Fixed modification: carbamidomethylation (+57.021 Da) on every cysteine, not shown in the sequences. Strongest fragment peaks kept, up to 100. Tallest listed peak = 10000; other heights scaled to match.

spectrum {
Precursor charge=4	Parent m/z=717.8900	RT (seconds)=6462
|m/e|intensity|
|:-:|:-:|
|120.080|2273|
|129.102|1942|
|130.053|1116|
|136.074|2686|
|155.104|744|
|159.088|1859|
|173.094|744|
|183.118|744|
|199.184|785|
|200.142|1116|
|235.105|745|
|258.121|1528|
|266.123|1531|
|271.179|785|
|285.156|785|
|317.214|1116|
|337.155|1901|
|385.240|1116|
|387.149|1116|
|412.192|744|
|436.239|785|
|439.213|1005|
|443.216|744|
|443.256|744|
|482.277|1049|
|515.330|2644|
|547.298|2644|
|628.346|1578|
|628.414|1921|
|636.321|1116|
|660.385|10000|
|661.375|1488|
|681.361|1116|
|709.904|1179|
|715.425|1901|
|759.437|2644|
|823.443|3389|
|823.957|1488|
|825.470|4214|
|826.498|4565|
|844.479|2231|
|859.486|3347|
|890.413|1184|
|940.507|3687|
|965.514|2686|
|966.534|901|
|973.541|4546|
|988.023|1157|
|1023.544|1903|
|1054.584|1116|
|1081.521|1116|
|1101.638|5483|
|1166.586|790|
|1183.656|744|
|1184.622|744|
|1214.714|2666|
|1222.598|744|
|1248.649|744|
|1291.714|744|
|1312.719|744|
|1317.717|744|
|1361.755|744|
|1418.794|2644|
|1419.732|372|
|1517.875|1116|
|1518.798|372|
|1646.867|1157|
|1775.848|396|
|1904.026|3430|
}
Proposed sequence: GHAAPLLYAAWAEVGFIKESELLNLR
Conf.: 0.99
Formula: C134H206N34O36
Calculated monoisotopic mass: 2867.5334 Da
Precursor error: -0.9 ppm
Intensity explained: 56%
Bonds covered: 17 of 25
Residues whose order the peaks leave open: G1-A3, A4-L6, S20-E21, L23-R26
Marked peaks: b7 at 660.385, y9 at 1101.638, y8 at 973.541, y16 at 1904.026, b8 at 823.443, y15^2 at 859.486, immonium Y at 136.074, b10 at 965.514, y10 at 1214.714, y4 at 515.330, b6 at 547.298, y13^2 at 759.437, y12 at 1418.794, immonium F at 120.080, y7 at 844.479, y5 at 628.414, y18^2 at 1023.544, b3 at 266.123, int AW at 258.121, y14^2 at 823.957, y12^2 at 709.904, y17^2 at 988.023, y13 at 1517.875, y2-NH3 at 271.179, y11 at 1361.755

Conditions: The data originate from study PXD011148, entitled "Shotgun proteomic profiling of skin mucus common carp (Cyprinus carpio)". The sample under study is from Cyprinus carpio. Conditions of this sample: material: skin mucus; treatment: Ichthyophthirius multifiliis exposure by cohabitation; time: 1 day post-exposure; group: exposed 1 day. For digestion, trypsin was used. Spectrometer: TripleTOF 5600.